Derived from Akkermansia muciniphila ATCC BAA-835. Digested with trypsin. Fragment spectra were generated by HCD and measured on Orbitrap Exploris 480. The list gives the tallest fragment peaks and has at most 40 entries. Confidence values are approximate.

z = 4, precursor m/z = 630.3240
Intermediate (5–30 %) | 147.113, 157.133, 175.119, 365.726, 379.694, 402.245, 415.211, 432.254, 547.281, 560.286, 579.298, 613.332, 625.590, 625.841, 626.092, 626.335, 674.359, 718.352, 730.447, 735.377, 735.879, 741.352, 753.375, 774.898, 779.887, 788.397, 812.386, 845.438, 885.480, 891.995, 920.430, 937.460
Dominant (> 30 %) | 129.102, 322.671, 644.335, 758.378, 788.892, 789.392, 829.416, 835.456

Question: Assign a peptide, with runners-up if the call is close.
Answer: IDRAFADMKALESGAIANPDEKR [confident]

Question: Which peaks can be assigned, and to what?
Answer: y1 at 175.119; y3 at 432.254; y4 at 547.281; y5 at 644.335; y5 2+ at 322.671; y6 at 758.378; y6 2+ at 379.694; y7 at 829.416; y7 2+ at 415.211; y11 2+ at 579.298; y14 2+ at 735.879; b6 at 674.359; b7 at 789.392; b8 at 920.430; b10 2+ at 560.286; b14 2+ at 753.375; b15 2+ at 788.892; b16 2+ at 845.438; y6-NH3 at 741.352; y7-NH3 at 812.386; b15-H2O 2+ at 779.887